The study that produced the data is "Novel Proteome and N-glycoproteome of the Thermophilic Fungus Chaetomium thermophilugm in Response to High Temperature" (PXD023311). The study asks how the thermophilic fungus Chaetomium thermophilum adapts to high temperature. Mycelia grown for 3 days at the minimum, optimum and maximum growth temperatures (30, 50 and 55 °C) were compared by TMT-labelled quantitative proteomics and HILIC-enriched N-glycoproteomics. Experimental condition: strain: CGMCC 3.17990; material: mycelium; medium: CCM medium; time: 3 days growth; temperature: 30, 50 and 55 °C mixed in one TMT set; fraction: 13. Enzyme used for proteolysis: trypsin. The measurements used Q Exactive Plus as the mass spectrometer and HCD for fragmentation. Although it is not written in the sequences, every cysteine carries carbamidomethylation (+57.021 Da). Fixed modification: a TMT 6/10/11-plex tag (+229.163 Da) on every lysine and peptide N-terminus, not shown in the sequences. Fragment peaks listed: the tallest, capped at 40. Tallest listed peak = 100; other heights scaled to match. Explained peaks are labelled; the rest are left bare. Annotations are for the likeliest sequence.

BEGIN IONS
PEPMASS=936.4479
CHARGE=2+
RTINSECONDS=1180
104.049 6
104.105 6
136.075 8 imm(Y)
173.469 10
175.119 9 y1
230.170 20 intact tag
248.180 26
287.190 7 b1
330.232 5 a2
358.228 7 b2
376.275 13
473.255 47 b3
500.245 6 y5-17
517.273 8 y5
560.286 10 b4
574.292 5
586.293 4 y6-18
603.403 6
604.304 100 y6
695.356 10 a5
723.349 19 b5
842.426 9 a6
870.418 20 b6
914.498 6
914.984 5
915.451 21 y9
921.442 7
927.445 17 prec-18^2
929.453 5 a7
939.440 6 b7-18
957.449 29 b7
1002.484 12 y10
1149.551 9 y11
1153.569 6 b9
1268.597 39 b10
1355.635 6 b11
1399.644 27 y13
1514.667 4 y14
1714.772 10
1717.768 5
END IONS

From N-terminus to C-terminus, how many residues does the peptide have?
Peptide length = 16 residues.

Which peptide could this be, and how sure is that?
GADSYFSPVDSPASSR
Reliability: almost certain
Alternative assignments: none